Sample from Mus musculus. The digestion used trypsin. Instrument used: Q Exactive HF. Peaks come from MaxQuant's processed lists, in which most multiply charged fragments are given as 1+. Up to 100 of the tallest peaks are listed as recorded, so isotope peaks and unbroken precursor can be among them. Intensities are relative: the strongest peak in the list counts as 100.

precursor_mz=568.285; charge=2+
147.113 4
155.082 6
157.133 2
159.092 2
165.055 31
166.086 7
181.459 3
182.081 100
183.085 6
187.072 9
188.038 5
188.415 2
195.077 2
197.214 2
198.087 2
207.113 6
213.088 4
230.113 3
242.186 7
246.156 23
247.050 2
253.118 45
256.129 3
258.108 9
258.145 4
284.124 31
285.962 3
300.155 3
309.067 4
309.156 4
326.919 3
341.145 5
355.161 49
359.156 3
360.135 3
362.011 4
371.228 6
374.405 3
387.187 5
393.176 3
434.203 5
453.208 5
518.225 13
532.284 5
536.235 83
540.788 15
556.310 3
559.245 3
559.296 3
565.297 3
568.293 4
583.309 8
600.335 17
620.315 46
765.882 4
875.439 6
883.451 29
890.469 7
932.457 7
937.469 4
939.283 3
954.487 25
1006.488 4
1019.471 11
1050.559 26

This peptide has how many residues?
The peptide has 10 residues.

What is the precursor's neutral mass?
1134.555 Da. Working: subtract the proton mass 1.00728 from the m/z, then multiply by 2.

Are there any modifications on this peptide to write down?
Nope.

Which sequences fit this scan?
1) LKETQPGEAY	almost certain

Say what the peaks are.
155.082	int. PG
182.081	y1
183.085	y1+i
187.072	int. GE
230.113	int. TQ
242.186	b2
253.118	y2
258.108	int. GEA
258.145	int. KE
284.124	int. PGE
341.145	int. ETQ-18
355.161	int. PGEA
359.156	int. ETQ
371.228	b3
518.225	y5-18
536.235	y5
583.309	b5-17
600.335	b5
883.451	b8
937.469	b9-17
954.487	b9

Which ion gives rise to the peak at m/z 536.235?
Ion: y5. m/z: 536.235. Corresponds to the last 5 residues (PGEAY), charge 1+.

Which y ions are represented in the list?
y1, y2 and y5.

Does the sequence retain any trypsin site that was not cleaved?
The count is 1, after K2.

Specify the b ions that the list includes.
b2, b3, b5, b8 and b9.